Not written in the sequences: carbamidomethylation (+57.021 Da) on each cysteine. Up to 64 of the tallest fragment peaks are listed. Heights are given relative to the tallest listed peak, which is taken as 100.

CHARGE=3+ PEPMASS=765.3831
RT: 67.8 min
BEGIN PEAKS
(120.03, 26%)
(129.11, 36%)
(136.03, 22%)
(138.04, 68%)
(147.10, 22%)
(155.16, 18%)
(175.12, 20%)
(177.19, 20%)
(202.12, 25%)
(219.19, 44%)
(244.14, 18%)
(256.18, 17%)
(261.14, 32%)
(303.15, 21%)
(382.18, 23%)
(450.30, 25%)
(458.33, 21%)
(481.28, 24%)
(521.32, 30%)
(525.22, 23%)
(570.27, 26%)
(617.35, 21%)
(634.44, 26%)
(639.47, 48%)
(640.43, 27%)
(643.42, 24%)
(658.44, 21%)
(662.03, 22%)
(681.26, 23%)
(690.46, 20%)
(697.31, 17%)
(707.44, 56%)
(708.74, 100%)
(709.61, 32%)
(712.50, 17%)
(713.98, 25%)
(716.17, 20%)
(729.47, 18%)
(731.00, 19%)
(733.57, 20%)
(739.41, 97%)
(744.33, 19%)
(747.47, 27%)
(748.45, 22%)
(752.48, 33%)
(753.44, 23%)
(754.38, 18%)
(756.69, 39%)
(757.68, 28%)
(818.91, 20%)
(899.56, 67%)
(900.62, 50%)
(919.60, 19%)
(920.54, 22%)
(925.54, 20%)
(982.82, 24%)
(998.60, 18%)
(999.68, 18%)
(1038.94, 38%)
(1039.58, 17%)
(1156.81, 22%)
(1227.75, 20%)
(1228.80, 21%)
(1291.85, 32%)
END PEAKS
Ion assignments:
y(1) +K 147.10
y(2) +N 261.14
y(4) +TY 525.22
y(5) +N 639.47
y(6) +I 752.48
y(7) +F 899.56
y(7)^2 450.30
y(8) +V 998.60
y(10) +GT 1156.81
y(11) +A 1227.75
y(18)^2 1038.94
b(2) +AM[Oxidation] 219.19
b(3) +Y 382.18
b(4) +V 481.28
b(6) +SE 697.31
y(1)-H2O 129.11
b(8)-H2O 920.54
a(9) 1039.58
immonium F 120.03
immonium Y 136.03
Leading candidate: AM[Oxidation]YVSEKLEAGTVFINTYNK (confidence 99%)
Theoretical neutral mass: 2293.1300 Da | Matched intensity: 32% | Bonds covered: 13 of 19 | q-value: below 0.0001 | Measured neutral mass: 2293.127 Da

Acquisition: Proteolysis: trypsin. Spectra from Orbitrap Eclipse. Low-resolution MS/MS; allow 0.5 m/z on fragment masses.